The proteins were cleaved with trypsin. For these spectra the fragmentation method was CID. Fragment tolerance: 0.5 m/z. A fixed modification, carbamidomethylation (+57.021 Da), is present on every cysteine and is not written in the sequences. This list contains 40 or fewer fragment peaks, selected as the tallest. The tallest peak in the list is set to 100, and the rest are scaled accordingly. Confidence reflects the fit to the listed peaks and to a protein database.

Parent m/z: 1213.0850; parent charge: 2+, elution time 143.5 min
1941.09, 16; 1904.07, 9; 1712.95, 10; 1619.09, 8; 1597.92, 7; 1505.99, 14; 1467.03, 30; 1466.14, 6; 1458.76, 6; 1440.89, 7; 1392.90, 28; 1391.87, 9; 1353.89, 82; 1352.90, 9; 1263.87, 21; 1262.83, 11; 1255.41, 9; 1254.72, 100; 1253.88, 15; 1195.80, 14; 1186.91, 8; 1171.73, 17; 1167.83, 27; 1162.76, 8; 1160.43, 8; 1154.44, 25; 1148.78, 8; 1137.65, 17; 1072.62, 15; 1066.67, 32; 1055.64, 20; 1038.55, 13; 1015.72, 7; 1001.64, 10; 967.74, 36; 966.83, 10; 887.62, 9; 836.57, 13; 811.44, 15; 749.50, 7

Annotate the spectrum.
y6 = 749.50, y7 +S = 836.57, y8 +M = 967.74, y9 +V = 1066.67, y10 +T = 1167.83, y11 +S = 1254.72, y12 +V = 1353.89, y13 +I = 1467.03, y14 +M = 1597.92, y15 +D = 1712.95, y17 +NN = 1941.09, b9 = 1072.62, b10 +V = 1171.73, b13 +STV = 1458.76, b17 = 1904.07, b7-NH3 = 811.44, b9-NH3 = 1055.64, b13-H2O = 1440.89

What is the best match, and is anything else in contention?
NQELNNDMIVSTVMSNLGFYK[+8.0142] (secure)

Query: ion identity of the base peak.
At m/z 1254.72: y11, corresponding to the last 11 residues (STVMSNLGFYK), charge 1+.

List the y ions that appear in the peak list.
y6, y7, y8, y9, y10, y11, y12, y13, y14, y15 and y17.

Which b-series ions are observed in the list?
b9, b10, b13 and b17.